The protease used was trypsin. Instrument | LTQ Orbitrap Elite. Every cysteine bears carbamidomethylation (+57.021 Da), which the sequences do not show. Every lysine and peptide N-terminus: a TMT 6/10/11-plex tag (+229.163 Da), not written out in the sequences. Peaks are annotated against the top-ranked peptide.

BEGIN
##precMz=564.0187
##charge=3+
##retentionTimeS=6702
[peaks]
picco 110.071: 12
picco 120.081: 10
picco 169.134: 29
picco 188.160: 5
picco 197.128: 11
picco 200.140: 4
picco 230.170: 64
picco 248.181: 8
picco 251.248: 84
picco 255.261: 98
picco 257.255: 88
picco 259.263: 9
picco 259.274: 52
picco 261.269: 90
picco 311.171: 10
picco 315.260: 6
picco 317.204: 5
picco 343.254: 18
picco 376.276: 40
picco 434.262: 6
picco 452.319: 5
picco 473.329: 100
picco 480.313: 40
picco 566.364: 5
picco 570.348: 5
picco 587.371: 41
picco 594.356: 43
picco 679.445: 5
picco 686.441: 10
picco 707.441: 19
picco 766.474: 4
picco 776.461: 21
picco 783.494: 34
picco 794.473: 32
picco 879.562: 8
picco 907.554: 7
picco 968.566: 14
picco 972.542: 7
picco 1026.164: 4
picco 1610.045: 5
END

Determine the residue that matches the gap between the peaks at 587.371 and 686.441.
The observed gap, 99.070, agrees with the residue mass of valine (V), 99.068.

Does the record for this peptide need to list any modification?
No, nothing to report.

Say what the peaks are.
y1 +K 376.276
y2 +P 473.329
y3 +N 587.371
y4 +V 686.441
y5 +P 783.494
b1 +L 343.254
b2 +H 480.313
b3 +N 594.356
b4 +I 707.441
b5 +S 794.473
b6 +L 907.554
y3-17 570.348
y5-17 766.474
b5-18 776.461
a1 315.260
a2 452.319
a3 566.364
a4 679.445
a6 879.562
internal PV-28 169.134
internal PV 197.128
internal PVN 311.171
immonium H 110.071
intact tag 230.170

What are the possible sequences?
LHNISLPVNPK 0.99

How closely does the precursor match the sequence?
Using the theoretical m/z of 564.0187, one obtains an error of 0.0 ppm.